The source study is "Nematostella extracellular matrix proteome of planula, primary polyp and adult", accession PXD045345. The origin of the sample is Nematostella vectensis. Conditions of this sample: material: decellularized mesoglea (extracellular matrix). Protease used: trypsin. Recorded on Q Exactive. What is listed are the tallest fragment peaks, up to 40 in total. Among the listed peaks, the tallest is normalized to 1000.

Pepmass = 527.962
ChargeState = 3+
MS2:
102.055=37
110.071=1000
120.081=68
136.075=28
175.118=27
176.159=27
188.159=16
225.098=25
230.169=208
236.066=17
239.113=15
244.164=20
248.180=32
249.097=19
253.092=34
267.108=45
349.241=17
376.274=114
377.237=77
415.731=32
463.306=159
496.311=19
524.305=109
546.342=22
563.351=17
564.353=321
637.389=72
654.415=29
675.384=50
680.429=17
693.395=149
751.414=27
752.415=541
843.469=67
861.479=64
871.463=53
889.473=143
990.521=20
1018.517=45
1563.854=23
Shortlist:
1. [+229.1629]-FFLDHETSK[+229.1629] (99%)
Mods: a TMT 6/10/11-plex tag on the N-terminus and a TMT 6/10/11-plex tag on K9
Formula: C68[13C]8H114N14[15N]2O20
Calculated monoisotopic mass: 1580.8604 Da
Share of listed intensity explained: 91%
Bonds covered: 8 of 8
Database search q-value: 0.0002
Protein: NADH dehydrogenase [ubiquinone] 1 alpha subcomplex subunit 12 (NEMVEDRAFT_v1g181597, A7RT53)
Residues: 100-108
Protein's organism: Nematostella vectensis
Measured neutral mass: 1580.864 Da
Residues the ladder does not order: none
Assigned peaks: y1 376.274 | y2 463.306 | y3 564.353 | y4 693.395 | y5 2+ 415.731 | b1 377.237 | b2 524.305 | b3 637.389 | b4 752.415 | b5 889.473 | b6 1018.517 | y3-H2O 546.342 | y4-H2O 675.384 | b5-H2O 871.463 | a1 349.241 | a2 496.311 | a5 861.479 | a6 990.521 | int. DH-CO 225.098 | int. HE-CO 239.113 | int. HE-H2O 249.097 | int. DH 253.092 | int. HE 267.108 | immonium E 102.055 | immonium H 110.071 | immonium F 120.081 | intact tag 230.169